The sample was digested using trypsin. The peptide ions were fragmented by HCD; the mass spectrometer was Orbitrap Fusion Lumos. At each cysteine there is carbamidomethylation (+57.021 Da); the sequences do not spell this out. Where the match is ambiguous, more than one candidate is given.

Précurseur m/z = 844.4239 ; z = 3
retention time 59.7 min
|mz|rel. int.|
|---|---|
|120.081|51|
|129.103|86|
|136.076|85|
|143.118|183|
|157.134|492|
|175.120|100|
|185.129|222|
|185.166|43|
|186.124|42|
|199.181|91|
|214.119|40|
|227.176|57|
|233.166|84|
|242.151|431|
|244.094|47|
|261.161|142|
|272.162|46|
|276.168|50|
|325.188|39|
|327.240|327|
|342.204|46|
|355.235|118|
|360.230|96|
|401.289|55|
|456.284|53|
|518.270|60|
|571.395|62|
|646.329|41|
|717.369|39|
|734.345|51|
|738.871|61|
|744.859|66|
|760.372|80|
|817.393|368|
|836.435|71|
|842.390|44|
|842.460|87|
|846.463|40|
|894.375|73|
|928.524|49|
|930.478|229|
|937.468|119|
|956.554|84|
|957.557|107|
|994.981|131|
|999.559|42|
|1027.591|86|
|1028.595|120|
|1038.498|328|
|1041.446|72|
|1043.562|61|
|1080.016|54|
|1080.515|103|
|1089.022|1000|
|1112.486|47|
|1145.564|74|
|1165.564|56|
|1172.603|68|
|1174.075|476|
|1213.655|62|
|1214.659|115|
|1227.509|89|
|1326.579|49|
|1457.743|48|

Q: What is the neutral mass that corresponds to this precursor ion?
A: 2530.250 Da, where the mass equals 3 times (m/z − 1.00728).

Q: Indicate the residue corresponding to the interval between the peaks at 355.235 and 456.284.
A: The residue matching the gap of 101.049 is threonine (T), residue mass 101.048.

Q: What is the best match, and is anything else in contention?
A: ALGITSDSDEIEKEIIGNQTNQR (confidence 0.99)

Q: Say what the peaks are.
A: 157.13 is a2; 175.12 is y1; 185.13 is b2; 199.18 is int. II-CO; 227.18 is int. II; 242.15 is b3; 272.16 is int. GIT; 327.24 is a4; 355.24 is b4; 456.28 is b5; 518.27 is y4; 646.33 is y5; 744.86 is b14^2; 760.37 is y6; 817.39 is y7; 836.44 is y14^2; 842.39 is b9-H2O; 930.48 is y8; 937.47 is y16^2; 994.98 is y17^2; 1038.50 is y18^2; 1043.56 is y9; 1080.02 is y19-H2O^2; 1080.52 is y19-NH3^2; 1089.02 is y19^2; 1145.56 is y20^2; 1165.56 is y21-NH3^2; 1172.60 is y10; 1174.08 is y21^2